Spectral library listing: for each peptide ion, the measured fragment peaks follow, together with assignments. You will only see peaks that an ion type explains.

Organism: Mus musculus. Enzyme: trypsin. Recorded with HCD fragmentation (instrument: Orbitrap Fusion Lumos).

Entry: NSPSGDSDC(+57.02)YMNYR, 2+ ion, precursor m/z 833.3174
157.096: I = 13 = int(SP-CO);
167.081: I = 5 = int(SP-H2O);
174.086: I = 17 = a2;
175.118: I = 12 = y1;
185.092: I = 17 = int(SP);
202.082: I = 9 = b2;
299.135: I = 5 = b3;
338.182: I = 9 = y2;
357.139: I = 24 = int(PSGD);
426.159: I = 5 = b5-NH3;
452.225: I = 19 = y3;
541.184: I = 7 = b6-NH3;
583.267: I = 18 = y4;
723.774: I = 11 = y12-H2O 2+;
732.780: I = 100 = y12 2+;
746.332: I = 18 = y5;
767.284: I = 5 = y13-H2O 2+;
776.298: I = 5 = y13 2+;
776.797: I = 9 = y13 2+ isotope;
906.360: I = 26 = y6;
1021.391: I = 14 = y7;
1108.419: I = 32 = y8;
1223.448: I = 8 = y9;
1280.468: I = 25 = y10;
1367.499: I = 32 = y11;
1464.546: I = 12 = y12
Conf.: firm, 99%

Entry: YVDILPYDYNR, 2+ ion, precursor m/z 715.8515
136.076: I = 24 = Imm-Y;
175.119: I = 4 = y1;
201.123: I = 7 = int(DI-CO);
227.176: I = 2 = int(IL);
229.118: I = 6 = int(DI);
235.144: I = 29 = a2;
263.139: I = 14 = b2;
328.187: I = 5 = int(VDI);
342.203: I = 6 = int(DIL);
378.167: I = 44 = b3;
414.191: I = 2 = y6 2+;
441.272: I = 2 = int(VDIL);
452.226: I = 14 = y3;
463.256: I = 13 = a4;
491.252: I = 11 = b4;
567.255: I = 2 = y4;
576.342: I = 2 = a5;
604.333: I = 2 = b5;
730.317: I = 4 = y5;
810.347: I = 4 = y6-NH3;
827.371: I = 100 = y6;
940.454: I = 29 = y7;
1053.541: I = 7 = y8;
1168.565: I = 23 = y9
Conf.: firm, 99%

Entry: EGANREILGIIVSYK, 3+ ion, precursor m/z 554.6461
129.101: I = 16 = y1-H2O;
136.075: I = 20 = Imm-Y;
147.112: I = 18 = y1;
185.164: I = 18 = int(IV-CO);
213.159: I = 15 = int(IV);
284.197: I = 15 = int(ILG);
310.176: I = 24 = y2;
320.146: I = 12 = b6-H2O 2+;
397.208: I = 48 = y3;
438.263: I = 13 = y8-NH3 2+;
496.276: I = 52 = y4;
510.242: I = 24 = b5-H2O;
609.361: I = 55 = y5;
639.285: I = 71 = b6-H2O;
657.296: I = 19 = b6;
722.448: I = 14 = y6;
742.386: I = 12 = a7;
752.378: I = 100 = b7-H2O;
770.381: I = 25 = b7;
779.466: I = 90 = y7;
892.543: I = 30 = y8;
922.475: I = 37 = b9-H2O;
940.483: I = 19 = b9;
1035.550: I = 10 = b10-H2O
Conf.: firm, 99%